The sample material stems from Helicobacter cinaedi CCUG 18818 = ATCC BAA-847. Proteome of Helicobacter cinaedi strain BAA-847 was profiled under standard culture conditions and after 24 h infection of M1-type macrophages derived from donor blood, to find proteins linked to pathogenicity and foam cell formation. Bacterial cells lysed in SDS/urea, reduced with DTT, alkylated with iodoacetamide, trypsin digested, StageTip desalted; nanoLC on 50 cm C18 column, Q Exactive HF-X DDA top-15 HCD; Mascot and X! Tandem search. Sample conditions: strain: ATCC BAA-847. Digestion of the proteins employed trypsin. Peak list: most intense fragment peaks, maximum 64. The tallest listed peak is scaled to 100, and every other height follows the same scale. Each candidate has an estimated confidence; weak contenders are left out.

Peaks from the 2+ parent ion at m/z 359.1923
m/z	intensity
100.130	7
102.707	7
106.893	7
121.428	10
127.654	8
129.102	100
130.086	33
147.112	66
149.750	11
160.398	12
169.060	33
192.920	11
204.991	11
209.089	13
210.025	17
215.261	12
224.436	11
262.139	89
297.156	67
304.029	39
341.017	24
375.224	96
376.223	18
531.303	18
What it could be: {"EGGVLDK": "95%"}
Modifications: none | Formula: C30H52N8O12 | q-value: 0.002
Fragment assignments:
ion	m/z
y1-H2O	129.102
y1-NH3	130.086
y1	147.112
b2-H2O	169.060
y2	262.139
y3	375.224